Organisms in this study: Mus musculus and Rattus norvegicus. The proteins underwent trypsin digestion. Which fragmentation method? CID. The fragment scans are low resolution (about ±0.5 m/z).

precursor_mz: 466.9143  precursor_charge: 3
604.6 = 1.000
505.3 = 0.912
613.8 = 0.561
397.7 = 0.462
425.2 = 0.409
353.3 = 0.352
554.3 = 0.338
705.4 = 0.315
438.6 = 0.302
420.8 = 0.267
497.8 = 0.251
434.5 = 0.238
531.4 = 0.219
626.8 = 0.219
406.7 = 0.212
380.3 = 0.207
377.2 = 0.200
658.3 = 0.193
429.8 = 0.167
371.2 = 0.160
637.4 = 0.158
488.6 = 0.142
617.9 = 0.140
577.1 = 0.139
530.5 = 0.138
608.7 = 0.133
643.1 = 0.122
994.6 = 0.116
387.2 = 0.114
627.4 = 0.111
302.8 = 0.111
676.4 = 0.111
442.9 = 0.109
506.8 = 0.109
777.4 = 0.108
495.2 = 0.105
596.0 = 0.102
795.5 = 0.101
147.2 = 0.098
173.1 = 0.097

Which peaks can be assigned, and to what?
  147.2 y1
  173.1 b2
  302.8 y5^2+
  353.3 y6^2+
  377.2 y3
  387.2 b4
  438.6 b9-18^2+
  497.8 y9-18^2+
  505.3 y4
  506.8 y9^2+
  531.4 b6
  554.3 y10-18^2+
  613.8 y11^2+
  617.9 b12-18^2+
  626.8 b12^2+
  705.4 y6
  777.4 b8-18
  795.5 b8
  994.6 y9-18 or a10

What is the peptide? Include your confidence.
ATTLGSYTVQMVK
ID confidence: very strong

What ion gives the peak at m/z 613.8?
The annotation at m/z 613.8 is y11^2+, which stands for the last 11 residues (TLGSYTVQMVK), charge 2+.

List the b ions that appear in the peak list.
b2, b4, b6, b8 and b12.